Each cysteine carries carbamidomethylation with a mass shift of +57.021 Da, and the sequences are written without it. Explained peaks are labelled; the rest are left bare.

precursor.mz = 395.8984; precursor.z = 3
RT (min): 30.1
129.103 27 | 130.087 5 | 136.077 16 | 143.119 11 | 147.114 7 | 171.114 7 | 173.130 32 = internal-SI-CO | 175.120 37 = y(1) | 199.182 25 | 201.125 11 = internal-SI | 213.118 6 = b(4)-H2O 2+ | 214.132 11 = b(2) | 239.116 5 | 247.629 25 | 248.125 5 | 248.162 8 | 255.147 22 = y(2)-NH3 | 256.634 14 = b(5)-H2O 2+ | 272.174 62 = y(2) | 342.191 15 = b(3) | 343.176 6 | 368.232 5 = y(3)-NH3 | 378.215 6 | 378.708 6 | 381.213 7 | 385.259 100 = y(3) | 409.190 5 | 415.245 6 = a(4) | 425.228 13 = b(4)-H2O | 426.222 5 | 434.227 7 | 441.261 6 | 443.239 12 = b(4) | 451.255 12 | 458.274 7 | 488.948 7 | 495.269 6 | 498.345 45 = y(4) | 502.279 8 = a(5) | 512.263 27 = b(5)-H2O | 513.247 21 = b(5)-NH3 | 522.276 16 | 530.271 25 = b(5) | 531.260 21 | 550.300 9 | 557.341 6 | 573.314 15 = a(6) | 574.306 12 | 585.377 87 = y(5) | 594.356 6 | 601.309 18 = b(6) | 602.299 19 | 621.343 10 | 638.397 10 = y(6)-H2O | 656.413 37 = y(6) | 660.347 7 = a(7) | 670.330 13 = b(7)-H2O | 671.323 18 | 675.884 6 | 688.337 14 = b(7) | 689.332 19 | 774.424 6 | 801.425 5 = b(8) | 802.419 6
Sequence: RGQTSASILPR (secure, 99%)
Precursor mass error: +9.1 ppm
From protein: Ciliated left-right organizer ZP-N domains-containing protein (CIROZ, Q8N9H9)
Protein's organism: Homo sapiens
Order not fixed by the main ion series: R1-G2

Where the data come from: The sample comes from Homo sapiens. The protein sample was treated with trypsin for digestion. Acquired with HCD fragmentation.